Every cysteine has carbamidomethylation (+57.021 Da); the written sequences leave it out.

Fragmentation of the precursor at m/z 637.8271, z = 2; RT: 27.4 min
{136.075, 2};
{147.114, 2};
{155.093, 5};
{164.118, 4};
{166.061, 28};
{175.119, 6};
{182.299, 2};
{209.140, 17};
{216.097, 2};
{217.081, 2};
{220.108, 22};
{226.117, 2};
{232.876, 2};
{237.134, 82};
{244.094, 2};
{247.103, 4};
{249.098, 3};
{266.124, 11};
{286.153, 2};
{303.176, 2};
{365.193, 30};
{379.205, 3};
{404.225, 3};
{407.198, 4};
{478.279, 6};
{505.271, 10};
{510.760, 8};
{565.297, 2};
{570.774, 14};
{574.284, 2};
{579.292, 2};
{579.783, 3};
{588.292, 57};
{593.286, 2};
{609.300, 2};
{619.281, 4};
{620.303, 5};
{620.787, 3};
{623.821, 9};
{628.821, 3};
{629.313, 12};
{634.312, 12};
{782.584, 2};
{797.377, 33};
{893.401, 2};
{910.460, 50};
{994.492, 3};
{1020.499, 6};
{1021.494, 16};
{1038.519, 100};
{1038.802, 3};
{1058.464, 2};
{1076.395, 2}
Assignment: VHQLYETTQR, 99%
PTMs: none
Elemental formula: C55H87N17O18
Precursor error: -1.5 ppm
Explained intensity: 77%
Backbone bonds with an ion: 9 of 9
Neutral mass: 1273.640 Da
Peaks accounted for: 175.12 (y1); 303.18 (y2); 404.23 (y3); 505.27 (y4); 634.31 (y5); 797.38 (y6); 910.46 (y7); 1038.52 (y8); 588.29 (y9++); 237.13 (b2); 365.19 (b3); 478.28 (b4); 286.15 (y2-NH3); 1020.50 (y8-H2O); 1021.49 (y8-NH3); 510.76 (y8-H2O++); 579.29 (y9-H2O++); 579.78 (y9-NH3++); 209.14 (a2); 628.82 (prec-H2O++); 629.31 (prec-NH3++); 266.12 (internal HQ); 136.08 (immonium Y)

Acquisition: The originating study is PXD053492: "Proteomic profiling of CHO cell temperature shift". The analysed material came from Cricetulus griseus. Recorded for this sample: strain: CHO-K1 (monoclonal antibody producing); material: cells; medium: SFM-II; treatment: 37 °C (no shift). Peptides were generated by digestion with trypsin. Measured on Orbitrap Eclipse (HCD).